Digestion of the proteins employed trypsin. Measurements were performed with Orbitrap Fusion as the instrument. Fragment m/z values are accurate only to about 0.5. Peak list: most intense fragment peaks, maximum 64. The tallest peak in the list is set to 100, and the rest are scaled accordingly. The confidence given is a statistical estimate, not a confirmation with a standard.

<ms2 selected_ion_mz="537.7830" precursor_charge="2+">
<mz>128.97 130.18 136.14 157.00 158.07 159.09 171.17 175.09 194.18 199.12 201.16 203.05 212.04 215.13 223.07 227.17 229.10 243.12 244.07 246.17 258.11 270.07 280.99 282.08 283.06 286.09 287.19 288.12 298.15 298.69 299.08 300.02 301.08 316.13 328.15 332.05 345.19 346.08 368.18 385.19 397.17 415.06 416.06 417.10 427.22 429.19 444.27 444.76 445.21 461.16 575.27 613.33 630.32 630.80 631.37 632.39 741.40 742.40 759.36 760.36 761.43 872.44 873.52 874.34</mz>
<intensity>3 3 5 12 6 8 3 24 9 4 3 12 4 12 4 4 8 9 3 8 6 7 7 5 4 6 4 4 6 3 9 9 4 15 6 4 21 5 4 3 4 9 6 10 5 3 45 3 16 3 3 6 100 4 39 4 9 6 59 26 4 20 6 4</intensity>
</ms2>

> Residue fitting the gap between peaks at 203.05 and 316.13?
Subtraction gives 113.08, which matches the residue mass of leucine or isoleucine (L/I) (113.08).

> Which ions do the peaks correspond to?
246.17 -> y2 | 345.19 -> y3 | 444.27 -> y4 | 630.32 -> y5 | 759.36 -> y6 | 872.44 -> y7 | 203.05 -> b2 | 316.13 -> b3 | 445.21 -> b4 | 157.00 -> y1-18 | 229.10 -> y2-17 | 328.15 -> y3-17 | 741.40 -> y6-18 | 298.15 -> b3-18 | 299.08 -> b3-17 | 288.12 -> a3 | 175.09 -> y1 or a2 | 159.09 -> imm(W) | 760.36 -> y6 isotope | 873.52 -> y7 isotope

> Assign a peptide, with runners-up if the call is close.
1. SDLEWVVAR (firm, 99%)

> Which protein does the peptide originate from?
Alpha-glucosidase (Tery_4624, Q10VX8), residues 337 to 345.

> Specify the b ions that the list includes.
b2, b3 and b4.

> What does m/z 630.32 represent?
For m/z 630.32, the assignment is y5: the last 5 residues (WVVAR), charge 1+.

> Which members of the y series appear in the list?
y2, y3, y4, y5, y6 and y7.